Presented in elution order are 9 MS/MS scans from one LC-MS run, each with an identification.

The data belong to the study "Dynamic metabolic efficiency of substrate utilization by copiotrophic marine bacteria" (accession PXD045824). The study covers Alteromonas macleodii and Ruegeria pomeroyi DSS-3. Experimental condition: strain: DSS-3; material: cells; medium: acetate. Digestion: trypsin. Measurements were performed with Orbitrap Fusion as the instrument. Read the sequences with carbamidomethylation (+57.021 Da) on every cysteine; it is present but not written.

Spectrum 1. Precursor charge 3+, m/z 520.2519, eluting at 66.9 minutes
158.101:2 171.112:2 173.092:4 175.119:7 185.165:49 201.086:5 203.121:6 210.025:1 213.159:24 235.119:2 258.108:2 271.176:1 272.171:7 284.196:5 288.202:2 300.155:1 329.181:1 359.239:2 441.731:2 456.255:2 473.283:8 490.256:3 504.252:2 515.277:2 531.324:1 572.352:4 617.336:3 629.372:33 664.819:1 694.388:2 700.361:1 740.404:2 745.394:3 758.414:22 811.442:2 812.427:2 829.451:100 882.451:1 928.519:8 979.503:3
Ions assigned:
  175.119 y1 +R
  504.252 y5
  617.336 y6 +L
  745.394 y7 +Q
  882.451 y8 +H
  441.731 y8^2
  979.503 y9 +P
  490.256 y9^2
  664.819 y12^2 +DSF
  203.121 a2
Top candidate: MVDSFPHQLSGGQR
Est. probability: 90%
Source protein: Oligopeptide ABC transporter, ATP-binding protein (SPO1213, Q5LU45) | Protein's organism: Ruegeria pomeroyi

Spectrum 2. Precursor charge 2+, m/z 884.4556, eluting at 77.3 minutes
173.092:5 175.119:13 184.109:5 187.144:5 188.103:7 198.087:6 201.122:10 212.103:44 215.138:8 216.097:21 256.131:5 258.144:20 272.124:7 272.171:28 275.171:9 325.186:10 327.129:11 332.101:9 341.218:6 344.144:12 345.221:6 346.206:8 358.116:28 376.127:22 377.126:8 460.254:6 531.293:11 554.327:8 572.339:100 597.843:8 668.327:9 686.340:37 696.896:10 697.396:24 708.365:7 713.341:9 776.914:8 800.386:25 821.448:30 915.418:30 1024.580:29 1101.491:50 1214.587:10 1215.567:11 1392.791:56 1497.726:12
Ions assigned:
  275.171 y2 +QK
  572.339 y5 +PSL
  1024.580 y9
  597.843 y11^2 +GI
  1392.791 y13 +PT
  696.896 y13^2
  776.914 y14^2 +C
  216.097 b2 +NT
  376.127 b3 +C
  258.144 y2-NH3
  554.327 y5-H2O
  198.087 b2-H2O
  358.116 b3-H2O
  188.103 a2
  187.144 int. IT-CO
  201.122 int. SL
  215.138 int. IT
  256.131 int. PTG
Top candidate: NTCPTGITTHIPSLQK
Est. probability: 90%
Source protein: Glutamate synthase family protein (SPO3272, Q5LND9) | Protein's organism: Ruegeria pomeroyi
Probably co-isolated: VEDPNLWDNPENAQK [z=2] - b3 344.144, y3 346.206, y4 460.254, b6 668.327, y6 686.340, y7 800.386, y8 915.418, y9 1101.491

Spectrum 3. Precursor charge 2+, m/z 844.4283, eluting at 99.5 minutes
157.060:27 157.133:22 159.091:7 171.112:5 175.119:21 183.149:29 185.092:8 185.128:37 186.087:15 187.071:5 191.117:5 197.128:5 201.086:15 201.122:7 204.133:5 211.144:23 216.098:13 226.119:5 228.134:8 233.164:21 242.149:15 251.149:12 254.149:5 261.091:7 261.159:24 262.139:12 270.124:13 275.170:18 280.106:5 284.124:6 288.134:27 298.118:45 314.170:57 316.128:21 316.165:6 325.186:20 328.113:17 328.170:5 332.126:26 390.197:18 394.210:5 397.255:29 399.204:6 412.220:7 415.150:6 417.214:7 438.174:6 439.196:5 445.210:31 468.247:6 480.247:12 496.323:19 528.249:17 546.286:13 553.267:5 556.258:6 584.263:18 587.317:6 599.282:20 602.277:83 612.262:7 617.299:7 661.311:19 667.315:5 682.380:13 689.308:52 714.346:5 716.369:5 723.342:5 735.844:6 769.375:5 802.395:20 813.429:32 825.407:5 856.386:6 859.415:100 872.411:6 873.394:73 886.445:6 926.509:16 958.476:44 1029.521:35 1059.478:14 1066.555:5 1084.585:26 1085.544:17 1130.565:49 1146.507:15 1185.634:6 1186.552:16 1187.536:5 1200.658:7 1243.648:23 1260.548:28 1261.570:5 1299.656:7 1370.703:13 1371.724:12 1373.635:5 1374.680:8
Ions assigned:
  204.133 y2 +GK
  275.170 y3 +A
  390.197 y4 +D
  602.277 y6 +PD
  689.308 y7 +S
  802.395 y8 +L
  859.415 y9 +G
  958.476 y10 +V
  1029.521 y11 +A
  1130.565 y12 +T
  1243.648 y13 +L
  1374.680 y14 +M
  185.128 b2 +IA
  314.170 b3 +E
  445.210 b4 +M
  584.263 y6-H2O
  157.133 a2
  417.214 a4
  228.134 int. AVG
  328.113 int. PDD
  332.126 int. AEM
Top candidate: IAEMLTAVGLSPDDAGK
Est. probability: 99%
Source protein: Peptide/opine/nickel uptake family ABC transporter, ATP-binding protein (SPO0098, Q5LWP9) | Protein's organism: Ruegeria pomeroyi

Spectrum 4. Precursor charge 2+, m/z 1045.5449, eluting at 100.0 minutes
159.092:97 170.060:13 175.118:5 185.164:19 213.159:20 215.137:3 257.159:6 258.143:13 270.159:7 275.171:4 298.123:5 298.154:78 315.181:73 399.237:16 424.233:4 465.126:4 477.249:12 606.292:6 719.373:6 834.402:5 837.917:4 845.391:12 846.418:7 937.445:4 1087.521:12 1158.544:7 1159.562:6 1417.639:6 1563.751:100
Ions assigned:
  275.171 y2 +QK
  477.249 y4 +AM
  606.292 y5 +E
  719.373 y6 +L
  834.402 y7 +D
  1563.751 y14
  846.418 y15^2 +K
  213.159 b2 +LV
  399.237 b3 +W
  257.159 y2-H2O
  258.143 y2-NH3
  1159.562 y10-H2O
  837.917 y15-NH3^2
  185.164 a2
  315.181 int. WK
  159.092 immonium W
Top candidate: LVWKPSTTTELDLEAMQK
Est. probability: 90%
Source protein: Probable transcriptional regulatory protein SPO1072 (SPO1072, Q5LUI2) | Protein's organism: Ruegeria pomeroyi

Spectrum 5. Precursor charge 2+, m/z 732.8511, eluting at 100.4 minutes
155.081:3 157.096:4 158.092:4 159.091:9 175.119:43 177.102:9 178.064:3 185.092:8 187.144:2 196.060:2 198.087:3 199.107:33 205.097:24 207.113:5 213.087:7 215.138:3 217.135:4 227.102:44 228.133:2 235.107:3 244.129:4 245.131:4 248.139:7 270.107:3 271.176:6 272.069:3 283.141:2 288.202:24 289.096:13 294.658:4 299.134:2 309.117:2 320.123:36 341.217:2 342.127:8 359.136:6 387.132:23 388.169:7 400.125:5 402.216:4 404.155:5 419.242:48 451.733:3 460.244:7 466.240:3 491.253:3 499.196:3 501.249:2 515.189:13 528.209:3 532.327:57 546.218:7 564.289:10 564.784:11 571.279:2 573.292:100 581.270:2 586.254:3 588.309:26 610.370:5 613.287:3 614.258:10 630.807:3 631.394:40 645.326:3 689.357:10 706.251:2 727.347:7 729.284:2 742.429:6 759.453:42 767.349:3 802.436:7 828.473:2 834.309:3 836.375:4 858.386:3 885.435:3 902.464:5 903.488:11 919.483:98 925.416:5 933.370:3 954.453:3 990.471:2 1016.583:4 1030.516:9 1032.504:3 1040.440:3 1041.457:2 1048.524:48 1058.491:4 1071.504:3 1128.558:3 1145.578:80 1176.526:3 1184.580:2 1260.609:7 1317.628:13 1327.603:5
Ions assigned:
  175.119 y1 +R
  288.202 y2 +L
  419.242 y3 +M
  532.327 y4 +L
  631.394 y5 +V
  759.453 y6 +Q
  919.483 y7 +C
  460.244 y7^2
  1048.524 y8 +E
  1145.578 y9 +P
  573.292 y9^2
  1260.609 y10 +D
  630.807 y10^2
  1317.628 y11 +G
  205.097 b2 +FG
  320.123 b3 +D
  546.218 b5 +PE
  706.251 b6 +C
  834.309 b7 +Q
  933.370 b8 +V
  158.092 y1-NH3
  271.176 y2-NH3
  402.216 y3-NH3
  742.429 y6-NH3
  902.464 y7-NH3
  451.733 y7-NH3^2
  1030.516 y8-H2O
  1128.558 y9-NH3
  564.289 y9-H2O^2
  564.784 y9-NH3^2
  528.209 b5-H2O
  177.102 a2
  185.092 int. DP-CO
  199.107 int. PE-CO
  213.087 int. DP
  217.135 int. LM-CO
  227.102 int. PE
  228.133 int. QV
  245.131 int. LM
  270.107 int. GDP
  289.096 int. CQ
  341.217 int. QVL
  342.127 int. DPE
  387.132 int. PEC
  501.249 int. CQVL
  515.189 int. PECQ
  614.258 int. PECQV
  727.347 int. PECQVL
Top candidate: FGDPECQVLMLR
Est. probability: 99%
Source protein: Phosphoribosylamine--glycine ligase (purD, Q5LTR8) | Protein's organism: Ruegeria pomeroyi

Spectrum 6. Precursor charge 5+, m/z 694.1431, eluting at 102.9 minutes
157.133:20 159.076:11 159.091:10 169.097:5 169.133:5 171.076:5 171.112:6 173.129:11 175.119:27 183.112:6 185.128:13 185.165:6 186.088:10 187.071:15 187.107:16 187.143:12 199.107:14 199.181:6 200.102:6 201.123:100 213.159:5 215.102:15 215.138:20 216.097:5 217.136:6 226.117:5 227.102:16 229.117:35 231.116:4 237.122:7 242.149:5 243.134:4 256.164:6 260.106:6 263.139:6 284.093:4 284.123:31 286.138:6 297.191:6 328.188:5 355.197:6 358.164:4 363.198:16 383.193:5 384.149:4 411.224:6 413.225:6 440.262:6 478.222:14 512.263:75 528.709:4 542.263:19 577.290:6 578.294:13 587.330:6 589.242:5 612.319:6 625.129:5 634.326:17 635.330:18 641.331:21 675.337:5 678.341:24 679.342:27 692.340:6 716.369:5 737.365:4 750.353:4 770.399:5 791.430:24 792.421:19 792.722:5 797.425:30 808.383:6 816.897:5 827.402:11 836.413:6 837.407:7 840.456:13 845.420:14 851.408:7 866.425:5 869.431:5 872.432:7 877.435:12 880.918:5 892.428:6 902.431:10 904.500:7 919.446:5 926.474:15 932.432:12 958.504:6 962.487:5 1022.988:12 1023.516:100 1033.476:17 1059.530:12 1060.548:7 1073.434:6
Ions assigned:
  175.119 y1 +R
  413.225 y3 +TH
  542.263 y4 +E
  641.331 y5 +V
  797.425 y7 +GV
  926.474 y8 +E
  1023.516 y9 +P
  512.263 y9^2
  612.319 y11^2 +SL
  229.117 b2 +DL
  358.164 b3 +E
  872.432 b8
  1022.988 b19^2
  845.420 y16-H2O^2
  919.446 y17-NH3^2
  363.198 b7-H2O^2
  578.294 b11-H2O^2
  201.123 a2
  159.076 int. TG
  171.112 int. AV
  187.071 int. DA
  187.107 int. VD-CO
  187.143 int. IT-CO
  199.107 int. PE-CO
  200.102 int. AQ
  215.102 int. VD
  215.138 int. IT
  216.097 int. QS
  227.102 int. PE
  243.134 int. LE
  256.164 int. GVV
  284.123 int. PEG
  286.138 int. AVD
  328.188 int. VVE
  383.193 int. PEGV
Top candidate: DLETGKVEITSMNHGFAVDAQSLPEGVVETHR
Est. probability: 90%
Source protein: Carbamoyl phosphate synthase small chain (carA, Q5LTN6) | Protein's organism: Ruegeria pomeroyi

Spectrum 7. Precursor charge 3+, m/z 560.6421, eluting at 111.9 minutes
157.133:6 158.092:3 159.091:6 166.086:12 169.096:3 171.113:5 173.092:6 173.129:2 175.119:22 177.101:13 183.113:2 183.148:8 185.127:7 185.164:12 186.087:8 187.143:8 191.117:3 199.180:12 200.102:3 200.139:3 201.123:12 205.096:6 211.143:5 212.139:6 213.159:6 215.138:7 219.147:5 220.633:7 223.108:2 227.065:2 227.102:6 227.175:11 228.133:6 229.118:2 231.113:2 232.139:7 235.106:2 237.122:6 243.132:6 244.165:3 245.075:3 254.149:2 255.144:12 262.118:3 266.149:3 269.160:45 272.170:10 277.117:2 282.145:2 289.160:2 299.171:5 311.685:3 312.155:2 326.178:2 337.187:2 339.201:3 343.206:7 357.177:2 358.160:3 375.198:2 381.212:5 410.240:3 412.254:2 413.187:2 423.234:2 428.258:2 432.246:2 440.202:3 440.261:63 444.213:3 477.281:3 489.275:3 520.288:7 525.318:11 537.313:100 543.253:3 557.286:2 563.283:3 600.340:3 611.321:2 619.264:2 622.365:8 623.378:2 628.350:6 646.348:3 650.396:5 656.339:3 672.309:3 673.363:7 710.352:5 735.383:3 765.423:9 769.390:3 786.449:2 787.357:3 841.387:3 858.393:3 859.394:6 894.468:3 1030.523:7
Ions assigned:
  175.119 y1 +R
  272.170 y2 +P
  343.206 y3 +A
  440.261 y4 +P
  220.633 y4^2
  537.313 y5 +P
  269.160 y5^2
  650.396 y6 +I
  765.423 y7 +D
  894.468 y8 +E
  227.175 b2 +IL
  412.254 b4 +GQ
  673.363 b6 +FN
  786.449 b7 +L
  1030.523 b9 +ED
  158.092 y1-NH3
  255.144 y2-NH3
  326.178 y3-NH3
  423.234 y4-NH3
  520.288 y5-NH3
  656.339 b6-NH3
  199.180 a2
  169.096 int. PA
  171.113 int. LG
  183.148 int. IP-CO
  186.087 int. GQ
  200.139 int. NL-CO
  201.123 int. DI-CO
  211.143 int. IP
  215.138 int. LE-CO
  227.065 int. ED-H2O
  228.133 int. NL
  229.118 int. DI
  243.132 int. LE
  245.075 int. ED
  262.118 int. FN
  266.149 int. PPA
  299.171 int. LGQ
  357.177 int. NLE
  358.160 int. LED
  375.198 int. FNL
Top candidate: ILGQFNLEDIPPAPR
Est. probability: 99%
Source protein: Chaperone protein DnaK (dnaK, Q5LWJ6) | Protein's organism: Ruegeria pomeroyi

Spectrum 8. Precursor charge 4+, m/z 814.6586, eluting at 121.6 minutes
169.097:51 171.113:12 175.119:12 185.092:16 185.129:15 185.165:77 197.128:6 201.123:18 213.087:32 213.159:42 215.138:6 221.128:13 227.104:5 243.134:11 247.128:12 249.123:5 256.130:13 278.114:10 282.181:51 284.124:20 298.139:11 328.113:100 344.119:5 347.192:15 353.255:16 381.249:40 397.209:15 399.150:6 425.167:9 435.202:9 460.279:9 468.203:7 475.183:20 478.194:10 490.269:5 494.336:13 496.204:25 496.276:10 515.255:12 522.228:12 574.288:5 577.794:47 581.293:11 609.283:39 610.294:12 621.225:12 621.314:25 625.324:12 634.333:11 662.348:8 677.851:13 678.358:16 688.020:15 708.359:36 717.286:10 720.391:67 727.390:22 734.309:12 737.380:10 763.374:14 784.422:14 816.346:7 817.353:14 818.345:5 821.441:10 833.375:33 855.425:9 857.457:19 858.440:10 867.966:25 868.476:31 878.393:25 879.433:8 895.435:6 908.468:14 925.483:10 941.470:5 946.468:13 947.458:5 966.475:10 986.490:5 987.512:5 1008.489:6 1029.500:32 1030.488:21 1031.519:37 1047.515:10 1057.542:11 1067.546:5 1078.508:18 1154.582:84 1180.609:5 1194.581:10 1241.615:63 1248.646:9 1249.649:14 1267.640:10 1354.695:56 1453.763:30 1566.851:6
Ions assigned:
  347.192 y3 +AEK
  460.279 y4 +L
  720.391 y6 +PY
  857.457 y7 +H
  986.490 y8 +E
  1057.542 y9 +A
  1154.582 y10 +P
  577.794 y10^2
  1241.615 y11 +S
  621.314 y11^2
  1354.695 y12 +L
  677.851 y12^2
  1453.763 y13 +V
  727.390 y13^2
  1566.851 y14 +L
  867.966 y16^2 +PA
  925.483 y17^2 +D
  1031.519 y19^2 +PD
  688.020 y19^3
  213.159 b2 +VI
  490.269 b5 +GGY
  833.375 b9
  946.468 b10 +I
  1047.515 b11 +T
  1194.581 b12 +F
  816.346 b9-NH3
  1029.500 b11-H2O
  1030.488 b11-NH3
  185.165 a2
  169.097 int. PA
  171.113 int. IG
  185.092 int. SP
  185.129 int. AL
  197.128 int. IT-H2O
  201.123 int. LS
  213.087 int. PD
  215.138 int. IT
  221.128 int. TF-CO
  249.123 int. TF
  256.130 int. SPA
  278.114 int. YN
  282.181 int. PAL
  284.124 int. DPA
  298.139 int. PAE
  328.113 int. PDD
  344.119 int. NGGD
  381.249 int. PALV
  397.209 int. DPAL
  399.150 int. DDPA
  425.167 int. PDDP
  435.202 int. PAEH
  475.183 int. FPDD
  494.336 int. PALVL
  496.204 int. PDDPA
  574.288 int. PYLAE
  609.283 int. PDDPAL
  678.358 y12^2 M+1
Top candidate: VIGGYNGGDITFPDDPALVLSPAEHPYLAEK
Est. probability: 99%
Source protein: Peptidase T (pepT, Q5LLU1) | Protein's organism: Ruegeria pomeroyi

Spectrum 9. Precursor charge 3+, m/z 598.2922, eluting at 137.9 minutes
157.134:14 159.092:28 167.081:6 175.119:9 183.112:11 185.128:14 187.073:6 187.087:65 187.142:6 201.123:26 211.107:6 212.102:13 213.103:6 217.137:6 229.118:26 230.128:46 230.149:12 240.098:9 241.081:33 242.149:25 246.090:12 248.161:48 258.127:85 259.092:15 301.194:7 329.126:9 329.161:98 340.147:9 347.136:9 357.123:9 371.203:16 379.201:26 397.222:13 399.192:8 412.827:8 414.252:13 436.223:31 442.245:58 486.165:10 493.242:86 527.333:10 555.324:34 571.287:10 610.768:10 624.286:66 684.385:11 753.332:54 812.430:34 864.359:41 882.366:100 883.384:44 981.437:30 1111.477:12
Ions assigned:
  248.161 y2 +TK
  379.201 y3 +M
  436.223 y4 +G
  493.242 y5 +G
  624.286 y6 +M
  753.332 y7 +E
  882.366 y8 +E
  981.437 y9 +V
  258.127 b2 +AW
  329.161 b3 +A
  442.245 b4 +L
  555.324 b5 +I
  812.430 b7 +QE
  230.149 y2-H2O
  864.359 y8-H2O
  610.768 y11-H2O^2
  230.128 a2
  414.252 a4
  527.333 a5
  157.134 int. AL-CO
  185.128 int. AL
  201.123 int. EV-CO
  211.107 int. EV-H2O
  229.118 int. EV
  241.081 int. EE-H2O
  242.149 int. IQ
  246.090 int. MGG
  259.092 int. EE
  347.136 int. GGMT
  159.092 immonium W
Top candidate: AWALIQEVEEMGGMTK
Est. probability: 99%
Source protein: Methylmalonyl-CoA mutase (SPO1105, Q5LUE9) | Protein's organism: Ruegeria pomeroyi